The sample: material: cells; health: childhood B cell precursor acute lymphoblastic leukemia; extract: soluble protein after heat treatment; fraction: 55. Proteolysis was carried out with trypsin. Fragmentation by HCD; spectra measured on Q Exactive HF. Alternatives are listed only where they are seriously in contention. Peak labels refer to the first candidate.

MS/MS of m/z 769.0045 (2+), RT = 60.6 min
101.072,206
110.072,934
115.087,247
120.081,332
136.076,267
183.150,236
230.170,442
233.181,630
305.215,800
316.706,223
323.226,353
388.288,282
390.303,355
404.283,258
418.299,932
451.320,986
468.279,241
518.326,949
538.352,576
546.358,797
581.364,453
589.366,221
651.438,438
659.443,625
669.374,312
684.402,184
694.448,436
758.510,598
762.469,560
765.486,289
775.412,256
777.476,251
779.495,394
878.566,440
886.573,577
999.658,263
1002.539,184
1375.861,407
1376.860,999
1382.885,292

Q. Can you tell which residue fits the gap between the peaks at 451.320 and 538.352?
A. Subtraction gives 87.032, which matches the residue mass of serine (S) (87.032).

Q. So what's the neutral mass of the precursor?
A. 1535.994 Da, obtained as 2 × (m/z − 1.00728).

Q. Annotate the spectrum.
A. 451.32 = y1 | 538.35 = y2 | 651.44 = y3 | 779.50 = y4 | 878.57 = y5 | 418.30 = b1 | 546.36 = b2 | 659.44 = b3 | 758.51 = b4 | 886.57 = b5 | 999.66 = b6 | 762.47 = y4-NH3 | 390.30 = a1 | 101.07 = immonium Q | 305.22 = cleaved tag

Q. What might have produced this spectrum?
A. [+304.2071]-LQLVQLSK[+304.2071]
P(correct): 99%

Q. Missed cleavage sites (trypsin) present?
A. No, none.

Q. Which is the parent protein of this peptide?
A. Protein O-glucosyltransferase 3 (POGLUT3, Q7Z4H8), residues 323 to 330.

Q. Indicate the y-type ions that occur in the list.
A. y1, y2, y3, y4 and y5.

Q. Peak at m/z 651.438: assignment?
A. m/z 651.438, ion y3, the last 3 residues (LSK), charge 1+.